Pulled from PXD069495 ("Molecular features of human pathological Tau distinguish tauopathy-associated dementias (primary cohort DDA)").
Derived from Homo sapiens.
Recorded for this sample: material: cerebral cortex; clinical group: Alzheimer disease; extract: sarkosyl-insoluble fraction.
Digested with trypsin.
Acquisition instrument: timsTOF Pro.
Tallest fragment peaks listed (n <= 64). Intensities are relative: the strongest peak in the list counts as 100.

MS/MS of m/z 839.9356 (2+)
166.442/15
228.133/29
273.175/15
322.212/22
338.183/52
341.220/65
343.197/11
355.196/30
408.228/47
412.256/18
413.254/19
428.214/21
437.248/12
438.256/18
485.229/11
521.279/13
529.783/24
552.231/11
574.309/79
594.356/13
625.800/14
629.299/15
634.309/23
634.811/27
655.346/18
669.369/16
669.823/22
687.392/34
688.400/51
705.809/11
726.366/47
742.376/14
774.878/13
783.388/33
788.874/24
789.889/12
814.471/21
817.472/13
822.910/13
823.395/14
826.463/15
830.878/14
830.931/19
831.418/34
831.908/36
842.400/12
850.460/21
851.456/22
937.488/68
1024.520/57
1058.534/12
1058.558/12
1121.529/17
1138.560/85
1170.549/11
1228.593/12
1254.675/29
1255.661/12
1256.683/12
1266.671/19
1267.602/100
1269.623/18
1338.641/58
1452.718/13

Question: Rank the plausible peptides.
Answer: LNLAENSSYIHVYR (99%)

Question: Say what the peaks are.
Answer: 1267.602 (y10) | 1138.560 (y9) | 574.309 (y4) | 937.488 (y7) | 341.220 (b3) | 1338.641 (y11) | 1024.520 (y8) | 338.183 (y2) | 726.366 (y12 2+) | 687.392 (y5) | 831.418 (precursor-NH3 2+) | 783.388 (y13 2+) | 228.133 (b2) | 634.811 (y10 2+ isotope) | 634.309 (y10 2+) | 851.456 (y6 isotope) | 669.823 (y11 2+) | 428.214 (int. NLAE) | 850.460 (y6) | 830.931 (precursor-H2O 2+) | 655.346 (b6) | 412.256 (b4) | 1121.529 (y9-NH3) | 625.800 (y10-NH3 2+) | 742.376 (b7) | 774.878 (y13-NH3 2+) | 437.248 (y3)

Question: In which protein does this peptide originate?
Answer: Protein kinase C and casein kinase substrate in neurons protein 1 (PACSIN1, Q9BY11), residues 256 to 269.

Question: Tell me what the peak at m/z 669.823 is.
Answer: Ion y11 2+ is the peak at m/z 669.823: the last 11 residues (AENSSYIHVYR), charge 2+.

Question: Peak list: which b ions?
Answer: b2, b3, b4, b6 and b7.